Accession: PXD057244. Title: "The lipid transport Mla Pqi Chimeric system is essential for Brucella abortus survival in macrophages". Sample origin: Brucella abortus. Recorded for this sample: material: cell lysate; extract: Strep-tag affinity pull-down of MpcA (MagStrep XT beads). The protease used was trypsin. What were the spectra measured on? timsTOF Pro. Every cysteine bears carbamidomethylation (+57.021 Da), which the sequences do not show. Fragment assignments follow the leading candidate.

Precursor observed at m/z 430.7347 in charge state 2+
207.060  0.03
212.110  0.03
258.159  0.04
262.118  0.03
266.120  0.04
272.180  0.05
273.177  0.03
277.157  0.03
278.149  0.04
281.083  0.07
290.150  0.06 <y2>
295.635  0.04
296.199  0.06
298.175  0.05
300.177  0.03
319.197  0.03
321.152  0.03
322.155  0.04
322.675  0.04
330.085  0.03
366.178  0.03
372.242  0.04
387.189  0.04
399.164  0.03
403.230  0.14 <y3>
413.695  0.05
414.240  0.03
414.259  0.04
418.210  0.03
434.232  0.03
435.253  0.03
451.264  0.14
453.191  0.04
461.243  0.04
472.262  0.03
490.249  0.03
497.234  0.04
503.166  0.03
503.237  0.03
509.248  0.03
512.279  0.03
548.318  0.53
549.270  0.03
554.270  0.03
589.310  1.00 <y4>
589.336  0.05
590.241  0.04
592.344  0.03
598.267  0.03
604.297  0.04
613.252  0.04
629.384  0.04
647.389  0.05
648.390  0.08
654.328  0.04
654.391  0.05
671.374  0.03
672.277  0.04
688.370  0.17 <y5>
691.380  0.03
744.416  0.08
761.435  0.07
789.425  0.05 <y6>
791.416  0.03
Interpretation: ATVWLDR
Estimated probability: 99%
Calculated monoisotopic mass: 859.4552 Da; Share of listed intensity explained: 33%; Bond coverage: 5 of 6; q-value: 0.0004; From protein: ABC transporter, ATP-binding protein (BruAb1_1738, Q57BC8); Residues: 185-191; Neutral mass: 859.455 Da